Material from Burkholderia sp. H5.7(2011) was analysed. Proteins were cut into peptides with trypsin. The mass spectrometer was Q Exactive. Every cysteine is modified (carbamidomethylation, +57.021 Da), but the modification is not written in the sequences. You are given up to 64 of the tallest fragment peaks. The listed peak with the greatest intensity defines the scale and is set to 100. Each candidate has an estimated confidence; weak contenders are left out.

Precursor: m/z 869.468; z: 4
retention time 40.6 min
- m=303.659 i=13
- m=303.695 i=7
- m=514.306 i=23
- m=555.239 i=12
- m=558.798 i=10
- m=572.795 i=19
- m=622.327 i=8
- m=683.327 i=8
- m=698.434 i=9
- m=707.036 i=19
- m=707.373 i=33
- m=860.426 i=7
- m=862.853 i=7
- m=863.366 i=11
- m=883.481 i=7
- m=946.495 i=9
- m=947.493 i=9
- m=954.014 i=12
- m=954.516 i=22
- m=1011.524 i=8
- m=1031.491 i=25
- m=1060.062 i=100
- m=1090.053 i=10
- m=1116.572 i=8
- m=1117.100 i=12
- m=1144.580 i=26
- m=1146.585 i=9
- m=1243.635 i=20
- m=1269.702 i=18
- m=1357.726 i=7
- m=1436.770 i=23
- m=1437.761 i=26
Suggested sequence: LDQETKTASGIVIPDAAAEKPDQGEVLAIGPGKR - 0.90
Modifications: none; Elemental formula: C150H252N42O52; Calculated mass: 3473.8366 Da; Bonds covered: 9 of 33; Protein match: Co-chaperonin GroES (groES, Q9ZFE1); Residues: 15-48; Measured neutral mass: 3473.843 Da
Annotation: y5 at 514.306 | y7 at 698.434 | y14 at 1436.770 | y19++ at 954.014 | y20++ at 1011.524 | y21++ at 1060.062 | y21+++ at 707.036 | b10 at 1031.491 | b11 at 1144.580 | b11++ at 572.795 | b12 at 1243.635 | b12++ at 622.327 | int PDAAAE at 555.239 | y21+++ isotope at 707.373 | y19++ isotope at 954.516 | y14 isotope at 1437.761